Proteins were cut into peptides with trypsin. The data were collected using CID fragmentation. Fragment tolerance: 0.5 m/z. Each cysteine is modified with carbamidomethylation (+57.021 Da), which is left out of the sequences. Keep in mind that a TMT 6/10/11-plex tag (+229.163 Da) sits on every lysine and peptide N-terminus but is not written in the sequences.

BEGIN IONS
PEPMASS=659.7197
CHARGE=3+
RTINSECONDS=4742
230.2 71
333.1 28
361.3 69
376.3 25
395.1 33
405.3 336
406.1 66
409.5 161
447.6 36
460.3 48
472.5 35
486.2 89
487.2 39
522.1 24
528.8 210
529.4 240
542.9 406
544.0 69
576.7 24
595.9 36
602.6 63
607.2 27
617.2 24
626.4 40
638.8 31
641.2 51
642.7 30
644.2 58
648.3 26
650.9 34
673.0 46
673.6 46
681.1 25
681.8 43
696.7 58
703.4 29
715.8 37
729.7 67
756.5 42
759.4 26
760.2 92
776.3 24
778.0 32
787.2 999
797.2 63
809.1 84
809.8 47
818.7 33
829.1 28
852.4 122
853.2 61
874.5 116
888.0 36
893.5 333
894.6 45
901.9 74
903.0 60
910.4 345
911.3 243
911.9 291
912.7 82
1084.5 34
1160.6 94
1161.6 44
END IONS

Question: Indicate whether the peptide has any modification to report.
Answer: No.

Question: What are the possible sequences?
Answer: MVKPGLPYLDMVR (very high, 99%)

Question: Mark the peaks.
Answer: b1+ 361.3, y3+ 405.3, y3+ M+1 406.1, b3++ 409.5, b2+ 460.3, b5++ 486.2, b6++ 542.9, b8++ 673.0, b9++ 729.7, b10++ 787.2, y12++ 809.1, b11++ 852.4, y7+ 893.5, y7+ M+1 894.6, y10+ 1160.6, y10+ M+1 1161.6

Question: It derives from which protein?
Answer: Delta-aminolevulinic acid dehydratase (Alad, P10518, Mus musculus), residues 250 to 262.